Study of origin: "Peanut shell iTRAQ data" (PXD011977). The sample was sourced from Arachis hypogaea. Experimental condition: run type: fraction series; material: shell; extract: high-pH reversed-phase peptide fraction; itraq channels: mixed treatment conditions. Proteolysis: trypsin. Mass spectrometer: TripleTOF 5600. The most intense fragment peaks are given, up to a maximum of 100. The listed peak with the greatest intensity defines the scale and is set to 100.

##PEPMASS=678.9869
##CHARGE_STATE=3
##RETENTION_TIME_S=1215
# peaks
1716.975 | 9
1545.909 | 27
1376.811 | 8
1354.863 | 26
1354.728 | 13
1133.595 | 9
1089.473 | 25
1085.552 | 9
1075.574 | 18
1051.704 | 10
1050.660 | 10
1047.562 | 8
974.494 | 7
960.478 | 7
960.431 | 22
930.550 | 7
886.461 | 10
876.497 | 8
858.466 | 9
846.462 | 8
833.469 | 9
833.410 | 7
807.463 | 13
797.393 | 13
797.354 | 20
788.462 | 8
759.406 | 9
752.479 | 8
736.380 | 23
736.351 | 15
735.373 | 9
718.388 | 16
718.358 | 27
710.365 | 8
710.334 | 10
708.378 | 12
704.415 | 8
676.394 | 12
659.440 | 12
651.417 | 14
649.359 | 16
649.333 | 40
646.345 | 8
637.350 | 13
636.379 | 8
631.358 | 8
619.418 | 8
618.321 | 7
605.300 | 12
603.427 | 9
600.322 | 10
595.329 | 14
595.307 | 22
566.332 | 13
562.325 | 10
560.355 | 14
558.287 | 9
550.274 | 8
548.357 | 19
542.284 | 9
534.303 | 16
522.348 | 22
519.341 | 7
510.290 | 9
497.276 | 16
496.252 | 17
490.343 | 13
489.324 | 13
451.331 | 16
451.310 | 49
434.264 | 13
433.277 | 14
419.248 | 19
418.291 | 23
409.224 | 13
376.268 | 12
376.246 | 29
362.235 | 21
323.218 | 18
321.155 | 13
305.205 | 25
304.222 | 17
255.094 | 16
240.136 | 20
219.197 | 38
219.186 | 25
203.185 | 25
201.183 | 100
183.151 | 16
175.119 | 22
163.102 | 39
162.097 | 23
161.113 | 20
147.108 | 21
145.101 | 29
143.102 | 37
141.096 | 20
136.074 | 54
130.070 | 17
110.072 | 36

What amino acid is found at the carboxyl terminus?
Arginine, symbol R.

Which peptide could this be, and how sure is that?
#1 (itraq8)-GATDSPIEYSDVSAYR	99%

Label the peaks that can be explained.
imm. Y = 136.07; b4 = 649.33; b5-H2O = 718.36; y9 = 1089.47; b5 = 736.38; y1 = 175.12; y8 = 960.43; b1 = 362.24; b8 = 1075.57; y4 = 496.25; y5 = 595.33; b2 = 433.28; y2-NH3 = 321.16; y3 = 409.22; y7 = 797.39; y6 = 710.33; a8 = 1047.56

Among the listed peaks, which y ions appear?
y1, y3, y4, y5, y6, y7, y8 and y9.

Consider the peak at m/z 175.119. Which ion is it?
m/z 175.119, ion y1, the last residue (R), charge 1+.